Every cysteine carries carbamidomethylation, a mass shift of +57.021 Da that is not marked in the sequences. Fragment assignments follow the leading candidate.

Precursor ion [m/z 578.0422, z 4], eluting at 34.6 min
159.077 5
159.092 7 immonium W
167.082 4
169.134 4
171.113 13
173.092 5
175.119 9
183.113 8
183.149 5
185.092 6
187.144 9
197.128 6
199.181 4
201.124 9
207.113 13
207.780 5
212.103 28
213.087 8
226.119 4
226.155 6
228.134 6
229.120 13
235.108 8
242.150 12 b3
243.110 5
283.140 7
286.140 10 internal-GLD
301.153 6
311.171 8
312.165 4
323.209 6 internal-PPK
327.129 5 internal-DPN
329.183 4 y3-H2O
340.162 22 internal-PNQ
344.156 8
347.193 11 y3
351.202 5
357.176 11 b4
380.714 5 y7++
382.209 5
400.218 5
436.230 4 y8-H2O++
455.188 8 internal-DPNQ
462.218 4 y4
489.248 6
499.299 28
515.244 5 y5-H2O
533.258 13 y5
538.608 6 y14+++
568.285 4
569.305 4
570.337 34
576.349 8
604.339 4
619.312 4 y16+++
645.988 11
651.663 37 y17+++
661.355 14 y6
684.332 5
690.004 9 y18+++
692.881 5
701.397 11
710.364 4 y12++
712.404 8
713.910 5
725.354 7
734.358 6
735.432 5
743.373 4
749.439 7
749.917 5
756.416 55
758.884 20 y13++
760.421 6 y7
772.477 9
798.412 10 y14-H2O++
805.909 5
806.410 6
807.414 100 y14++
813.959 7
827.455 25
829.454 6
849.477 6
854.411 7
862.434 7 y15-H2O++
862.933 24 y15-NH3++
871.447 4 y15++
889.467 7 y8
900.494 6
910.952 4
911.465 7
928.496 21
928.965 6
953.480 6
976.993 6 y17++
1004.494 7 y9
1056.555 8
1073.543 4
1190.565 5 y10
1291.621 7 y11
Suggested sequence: AGLDPNQPPKTWDEVKADAEK 99%
Mods: none
Formula: C101H157N27O35
Theoretical neutral mass: 2308.1335 Da
Mass error: +2.7 ppm
Matched intensity: 41%
Backbone bonds with an ion: 16 of 20
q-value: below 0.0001
Precursor neutral mass: 2308.140 Da
Stretches of unproven order: A1-L3, A19-K21
Likely interfering peptide: VGATAWAPLNR, charge 2, m/z 578.32; its peaks: y1 175.119, b3 228.134, b5 400.218, y4 499.299, y5 570.337, y6 756.416, y7 827.455, y8 928.496, y10 1056.555

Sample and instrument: The sample is from Burkholderia sp. H5.7(2011). The sample: strain: SRS-46; genome: SAMN08567954; material: cells; treatment: untreated (no uranium); dose: 0 µM uranium; time: 1 day; medium: 4 M medium with 0.04% yeast extract. Proteins were cut into peptides with trypsin. Instrument: Q Exactive.